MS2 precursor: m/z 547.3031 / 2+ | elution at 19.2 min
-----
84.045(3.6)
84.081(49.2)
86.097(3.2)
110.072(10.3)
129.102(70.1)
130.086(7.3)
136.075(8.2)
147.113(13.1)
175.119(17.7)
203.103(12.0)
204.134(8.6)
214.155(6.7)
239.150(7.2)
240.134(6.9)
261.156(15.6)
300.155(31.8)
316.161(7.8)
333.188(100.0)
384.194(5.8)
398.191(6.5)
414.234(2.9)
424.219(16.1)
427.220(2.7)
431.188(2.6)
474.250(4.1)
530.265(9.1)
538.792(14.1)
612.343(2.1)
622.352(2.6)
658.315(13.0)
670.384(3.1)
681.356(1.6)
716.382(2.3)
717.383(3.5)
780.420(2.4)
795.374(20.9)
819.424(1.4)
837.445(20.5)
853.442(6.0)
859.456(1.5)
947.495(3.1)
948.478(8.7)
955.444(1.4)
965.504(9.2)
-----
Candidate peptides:
1) KQGGTVVYGGK, probability 99%
Calculated monoisotopic mass: 1092.5928 Da
Share of listed intensity explained: 50%
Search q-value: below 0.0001
Observed mass: 1092.592 Da
Ions assigned:
- y1, 147.113
- y2, 204.134
- y3, 261.156
- y4, 424.219
- y6, 622.352
- y8, 780.420
- y9, 837.445
- y10, 965.504
- b7, 670.384
- b10, 947.495
- b10^2, 474.250
- y1-H2O, 129.102
- y1-NH3, 130.086
- y10-NH3, 948.478
- b2-H2O, 239.150
- b2-NH3, 240.134
- prec-NH3^2, 538.792
- imm Q-NH3, 84.045
- imm K-NH3, 84.081
- imm Y, 136.075

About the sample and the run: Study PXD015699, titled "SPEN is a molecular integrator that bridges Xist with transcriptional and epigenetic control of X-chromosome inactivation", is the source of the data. Sampled organism(s): Mus musculus. Sample details: material: nuclear extract; extract: GFP-trap immunoprecipitate. Digestion of the proteins employed trypsin. MS instrument: Q Exactive HF-X | fragmentation: HCD.